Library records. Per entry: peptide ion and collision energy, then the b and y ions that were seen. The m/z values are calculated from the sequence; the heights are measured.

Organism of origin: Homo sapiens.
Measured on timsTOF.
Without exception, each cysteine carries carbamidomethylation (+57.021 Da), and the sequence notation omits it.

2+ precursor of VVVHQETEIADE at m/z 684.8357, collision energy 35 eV
263.087; 67 <y2>
334.124; 67 <y3>
435.271; 85 <b4>
447.209; 46 <y4>
563.330; 40 <b5>
576.251; 41 <y5>
692.373; 73 <b6>
793.420; 62 <b7>
922.463; 90 <b8>
1035.547; 100 <b9>
1106.584; 54 <b10>
1221.611; 10 <b11>

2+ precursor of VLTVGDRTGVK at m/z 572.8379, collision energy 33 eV
314.207; 61 <b3>
413.276; 14 <b4>
560.352; 56 <y5>
675.378; 24 <y6>
732.400; 100 <y7>
831.468; 9 <y8>
932.516; 76 <y9>
1045.600; 22 <y10>

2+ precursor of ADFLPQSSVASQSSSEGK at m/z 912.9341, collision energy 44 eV
334.140; 98 <b3>
420.209; 40 <y4>
447.224; 72 <b4>
507.241; 75 <y5>
544.277; 92 <b5>
594.273; 65 <y6>
722.332; 62 <y7>
759.367; 10 <b7>
809.364; 66 <y8>
846.399; 27 <b8>
880.401; 44 <y9>
945.468; 36 <b9>
979.469; 41 <y10>
1066.501; 56 <y11>
1103.537; 100 <b11>
1153.533; 25 <y12>
1318.627; 27 <b13>
1378.645; 45 <y14>

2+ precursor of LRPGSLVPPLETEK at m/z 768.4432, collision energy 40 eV
276.155; 68 <y2>
377.203; 13 <y3>
424.267; 12 <b4>
506.246; 100 <y4>
624.383; 67 <b6>
716.383; 40 <y6>
723.451; 88 <b7>
813.435; 43 <y7>
820.504; 24 <b8>
912.504; 49 <y8>
1159.683; 55 <b11>
1266.694; 40 <y12>

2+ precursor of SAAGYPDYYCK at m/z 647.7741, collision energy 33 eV
287.135; 72 <b4>
470.207; 61 <y3>
748.297; 82 <y5>
845.350; 71 <y6>
1065.435; 100 <y8>
1136.472; 78 <y9>